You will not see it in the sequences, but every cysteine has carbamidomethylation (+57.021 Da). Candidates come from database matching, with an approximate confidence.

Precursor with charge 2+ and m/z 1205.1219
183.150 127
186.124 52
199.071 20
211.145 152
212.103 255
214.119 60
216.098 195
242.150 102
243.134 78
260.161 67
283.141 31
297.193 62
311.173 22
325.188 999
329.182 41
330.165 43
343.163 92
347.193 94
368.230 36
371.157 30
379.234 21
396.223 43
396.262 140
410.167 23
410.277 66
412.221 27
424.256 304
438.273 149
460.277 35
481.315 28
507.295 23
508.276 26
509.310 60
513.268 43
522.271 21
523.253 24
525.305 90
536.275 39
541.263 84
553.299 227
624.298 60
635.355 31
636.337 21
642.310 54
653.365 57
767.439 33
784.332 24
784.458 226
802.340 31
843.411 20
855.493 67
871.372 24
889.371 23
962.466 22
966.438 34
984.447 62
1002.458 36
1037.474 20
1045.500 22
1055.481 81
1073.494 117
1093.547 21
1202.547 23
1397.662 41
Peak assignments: 183.15 (a(2)) | 186.12 (int NV-CO) | 211.15 (b(2)) | 212.10 (int PN) | 214.12 (int NV) | 216.10 (int SQ) | 242.15 (y(2)-H2O) | 243.13 (y(2)-NH3) | 260.16 (y(2)) | 283.14 (int APN) | 297.19 (a(3)) | 325.19 (b(3)) | 329.18 (y(3)-H2O) | 330.17 (y(3)-NH3) | 343.16 (int NVE) | 347.19 (y(3)) | 371.16 (int PDGT) | 396.22 (int LAPN) | 396.26 (a(4)) | 424.26 (b(4)) | 438.27 (int PNII) | 460.28 (y(4)) | 525.31 (a(5)) | 536.28 (b(5)-NH3) | 541.26 (int PDGTGL) | 553.30 (b(5)) | 653.37 (int PNIISQ) | 784.46 (y(7)) | 855.49 (y(8)) | 962.47 (b(10)-H2O) | 1093.55 (b(11))
Candidate: (+26.02)-ALNVEPDGTGLTCSLAPNIISQL
Reliability: tentative
Could also be: n/a
Observed mass: 2408.229 Da

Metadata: The sample was sourced from Homo sapiens. Sample details: strain: Panc-1; material: pancreatic ductal adenocarcinoma cells; treatment: pull-down with bait Flag-PAI-1; extract: anti-Flag immunoprecipitate. Proteins were cut into peptides with trypsin. Spectra were acquired by HCD fragmentation; the instrument was Q Exactive Plus.